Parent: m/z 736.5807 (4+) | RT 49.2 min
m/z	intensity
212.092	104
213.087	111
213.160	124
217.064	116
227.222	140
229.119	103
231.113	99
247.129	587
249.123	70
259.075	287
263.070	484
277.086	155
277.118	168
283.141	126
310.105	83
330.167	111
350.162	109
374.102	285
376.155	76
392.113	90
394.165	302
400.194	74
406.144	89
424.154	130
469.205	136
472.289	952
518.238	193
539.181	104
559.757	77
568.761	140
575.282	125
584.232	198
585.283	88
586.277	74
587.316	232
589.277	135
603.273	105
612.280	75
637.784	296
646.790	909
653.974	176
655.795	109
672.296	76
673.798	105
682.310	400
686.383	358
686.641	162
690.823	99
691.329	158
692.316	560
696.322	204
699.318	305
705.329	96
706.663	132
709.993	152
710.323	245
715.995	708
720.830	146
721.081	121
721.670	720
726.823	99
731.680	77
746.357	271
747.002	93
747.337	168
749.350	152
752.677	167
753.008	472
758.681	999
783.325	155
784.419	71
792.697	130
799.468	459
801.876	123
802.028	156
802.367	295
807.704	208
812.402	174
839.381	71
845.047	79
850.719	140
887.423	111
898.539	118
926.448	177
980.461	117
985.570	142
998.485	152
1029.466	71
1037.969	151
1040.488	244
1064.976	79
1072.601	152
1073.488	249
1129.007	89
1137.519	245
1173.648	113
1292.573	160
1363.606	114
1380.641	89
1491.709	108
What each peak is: y2-H2O 229.119 | y2 247.129 | int. FE-CO 249.123 | int. EM(ox)-H2O 259.075 | int. M(ox)D 263.070 | int. EM(ox) 277.086 | int. FE 277.118 | int. PGQ 283.141 | y3-CH4SO 330.167 | b6^2+ 350.162 | int. EM(ox)D-H2O 374.102 | y3-H2O 376.155 | int. EM(ox)D 392.113 | y3 394.165 | b3 400.194 | int. FEM(ox)-H2O 406.144 | int. FEM(ox) 424.154 | int. PGQGE 469.205 | int. FEM(ox)D 539.181 | int. PGQGED 584.232 | b10^2+ 589.277 | b11-H2O^2+ 637.784 | b11^2+ 646.790 | b18^3+ 653.974 | b12-NH3^2+ 673.798 | b12^2+ 682.310 | b19^3+ 692.316 | b6 699.318 | b20^3+ 715.995 | b13^2+ 746.357 | b21^3+ 758.681 | b22^3+ 807.704 | b7 812.402 | b23^3+ 850.719 | b16^2+ 887.423 | b8 926.448 | b18^2+ 980.461 | b19-NH3^2+ 1029.466 | b19^2+ 1037.969 | b9 1040.488 | b20-NH3^2+ 1064.976 | b20^2+ 1073.488 | b21-NH3^2+ 1129.007 | b21^2+ 1137.519 | b11 1292.573 | b12 1363.606 | b13 1491.709
Proposed peptide: RNEANNINNHDAKPGQGEDAQFEM(ox)DI (0.99)
Modified residues: oxidation on M24
Elemental formula: C119H183N39O47S
Precursor error: +3.0 ppm
Intensity explained: 55%
Backbone bonds with an ion: 17 of 25
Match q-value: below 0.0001
Measured neutral mass: 2942.294 Da
Order not shown by the fragments: R1-E3, A4-N6, P14-Q16, G17-E18, D25-I26

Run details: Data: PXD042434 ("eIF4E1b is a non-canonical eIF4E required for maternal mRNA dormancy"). The biological source of the sample is Danio rerio. The protease here was trypsin. Fragmentation was carried out by HCD.